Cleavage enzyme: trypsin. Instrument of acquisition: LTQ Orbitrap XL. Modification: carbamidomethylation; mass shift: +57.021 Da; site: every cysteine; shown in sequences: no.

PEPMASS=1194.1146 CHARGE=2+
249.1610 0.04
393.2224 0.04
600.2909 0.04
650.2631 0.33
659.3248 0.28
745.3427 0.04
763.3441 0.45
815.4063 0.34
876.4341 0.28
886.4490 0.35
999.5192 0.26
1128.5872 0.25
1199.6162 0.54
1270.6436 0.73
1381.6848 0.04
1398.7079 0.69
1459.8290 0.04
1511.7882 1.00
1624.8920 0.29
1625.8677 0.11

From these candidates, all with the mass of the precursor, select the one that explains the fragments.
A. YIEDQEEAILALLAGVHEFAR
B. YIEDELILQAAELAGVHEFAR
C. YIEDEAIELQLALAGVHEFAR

Selected: B, YIEDELILQAAELAGVHEFAR. Matched b and y ion counts: 5 for A, 14 for B and 6 for C.

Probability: 99%
Ions assigned:
- 249.16: a2
- 393.22: y3
- 650.26: b5
- 659.32: y5
- 745.34: b6-H2O
- 763.34: b6
- 815.41: y7
- 876.43: b7
- 886.45: y8
- 999.52: y9
- 1128.59: y10
- 1199.62: y11
- 1270.64: y12
- 1381.68: y13-NH3
- 1398.71: y13
- 1511.79: y14
- 1624.89: y15